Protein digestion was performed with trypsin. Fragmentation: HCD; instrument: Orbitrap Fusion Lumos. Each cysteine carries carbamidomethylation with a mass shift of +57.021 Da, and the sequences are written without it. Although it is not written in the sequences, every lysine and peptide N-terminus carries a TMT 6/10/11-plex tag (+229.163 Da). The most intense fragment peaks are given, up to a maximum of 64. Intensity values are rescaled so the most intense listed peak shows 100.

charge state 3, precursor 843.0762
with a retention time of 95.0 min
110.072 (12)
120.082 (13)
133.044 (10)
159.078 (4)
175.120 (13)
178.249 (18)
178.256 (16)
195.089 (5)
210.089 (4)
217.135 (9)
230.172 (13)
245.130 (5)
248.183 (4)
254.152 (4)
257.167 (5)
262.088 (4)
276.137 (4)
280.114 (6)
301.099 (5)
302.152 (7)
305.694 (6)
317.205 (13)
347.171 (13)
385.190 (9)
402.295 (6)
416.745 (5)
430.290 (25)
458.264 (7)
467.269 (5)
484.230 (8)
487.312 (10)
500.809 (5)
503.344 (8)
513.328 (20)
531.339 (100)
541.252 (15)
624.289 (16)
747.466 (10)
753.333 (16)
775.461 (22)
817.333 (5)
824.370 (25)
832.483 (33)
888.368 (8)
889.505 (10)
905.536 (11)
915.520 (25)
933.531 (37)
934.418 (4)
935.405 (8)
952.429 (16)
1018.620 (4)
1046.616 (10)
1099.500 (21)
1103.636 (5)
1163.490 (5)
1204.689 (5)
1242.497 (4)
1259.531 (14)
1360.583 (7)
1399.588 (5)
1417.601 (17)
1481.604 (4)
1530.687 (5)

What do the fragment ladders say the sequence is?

The precursor at m/z 843.0762 with charge 3+ has a neutral mass of 2526.207 Da.

With water plus a proton (19.018) as the starting point, the y ladder from the C-terminus reads:
y1 175.120: +156.102 = R
y3 347.171: +172.051 = possibly D + G
y4 484.230: +137.059 = H
y5 541.252: +57.022 = G
y7 817.333: +276.081 = possibly E + M(+15.99)
y8 888.368: +71.035 = A
y10 1163.490: +275.122 = possibly F + Q
y 1481.604: +318.114 = residues not identified by this step
From the last y ion to the whole peptide (MH+): 1045.61 = residues not identified by this step

We read the b series from the N-terminus, starting from a proton (1.007):
b1 317.205: +316.198 = S with the terminal +229.16
b2 430.290: +113.085 = L/I
b3 531.339: +101.049 = T
b5 775.461: +244.122 = possibly F + P, or L/I + M
b6 832.483: +57.022 = G
b7 933.531: +101.048 = T
b8 1046.616: +113.085 = L/I
b9 1103.636: +57.020 = G
b10 1204.689: +101.053 = T

Across the two ladders, b 1204.689 to the complement of y 1163.490: 160.04 = C(+57.02)

That gives SLT{244.122}GTLGTC{275.122}A{276.081}GH{172.051}R; these steps do not settle the rest. Read L as L or I.

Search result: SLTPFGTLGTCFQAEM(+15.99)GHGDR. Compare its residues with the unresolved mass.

244.122 = PF (calculated 244.121)
275.122 = FQ (calculated 275.127)
276.081 = EM(+15.99) (calculated 276.078)
172.051 = GD (calculated 172.048)
Whole peptide: calculated 2526.183 Da, measured 2526.207.

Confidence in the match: secure, 99%
Assigned peaks:
mz,ion
110.072,H immonium
120.082,F immonium
133.044,C(cam) immonium
159.078,GT internal
175.120,y1+
195.089,GH internal
217.135,PF-CO internal
230.172,intact tag
245.130,PF internal
262.088,TC internal
276.137,FQ internal
302.152,PFG internal
317.205,b1+
347.171,y3+
402.295,a2+
430.290,b2+
484.230,y4+
503.344,a3+
513.328,b3-H2O+
531.339,b3+
541.252,y5+
624.289,y6-CH4SO+
747.466,a5+
753.333,y7-CH4SO+
775.461,b5+
817.333,y7+
824.370,y8-CH4SO+
832.483,b6+
888.368,y8+
905.536,a7+
915.520,b7-H2O+
933.531,b7+
952.429,y9-CH4SO+
1018.620,a8+
1046.616,b8+
1099.500,y10-CH4SO+
1103.636,b9+
1163.490,y10+
1204.689,b10+
1259.531,y11-CH4SO+
1360.583,y12-CH4SO+
1417.601,y13-CH4SO+
1481.604,y13+
1530.687,y14-CH4SO+